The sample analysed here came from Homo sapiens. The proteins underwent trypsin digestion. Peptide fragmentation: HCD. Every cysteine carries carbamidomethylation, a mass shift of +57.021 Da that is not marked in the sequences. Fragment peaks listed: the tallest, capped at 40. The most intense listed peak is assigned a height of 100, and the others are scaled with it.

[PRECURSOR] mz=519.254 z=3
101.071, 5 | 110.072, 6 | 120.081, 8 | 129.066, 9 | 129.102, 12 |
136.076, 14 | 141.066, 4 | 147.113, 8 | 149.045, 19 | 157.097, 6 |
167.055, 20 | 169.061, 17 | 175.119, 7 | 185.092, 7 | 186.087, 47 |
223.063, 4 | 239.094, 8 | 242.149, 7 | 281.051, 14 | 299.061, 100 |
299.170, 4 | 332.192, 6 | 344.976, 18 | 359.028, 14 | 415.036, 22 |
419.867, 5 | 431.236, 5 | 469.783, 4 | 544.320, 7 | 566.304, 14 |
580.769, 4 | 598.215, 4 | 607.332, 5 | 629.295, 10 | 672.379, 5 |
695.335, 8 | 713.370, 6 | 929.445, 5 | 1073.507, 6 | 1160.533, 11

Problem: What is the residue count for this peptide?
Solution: Residue count: 15.

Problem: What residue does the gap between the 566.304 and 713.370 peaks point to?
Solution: Gap: 147.066 | Match: phenylalanine (F) | Residue mass: 147.068

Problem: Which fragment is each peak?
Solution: y1 (147.113); y3 (332.192); y5 (566.304); y6 (713.370); y8 (929.445); y10 (1073.507); y11 (1160.533); y11^2+ (580.769); y12^2+ (629.295); y12^3+ (419.867); b2 (186.087); b3 (299.170); y1-18 (129.102); b2-17 (169.061); Q immonium (101.071); H immonium (110.072); F immonium (120.081)

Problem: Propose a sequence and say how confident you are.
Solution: GQLPSGSSQ[Deamidated]FPHGQK
Probability correct: 99%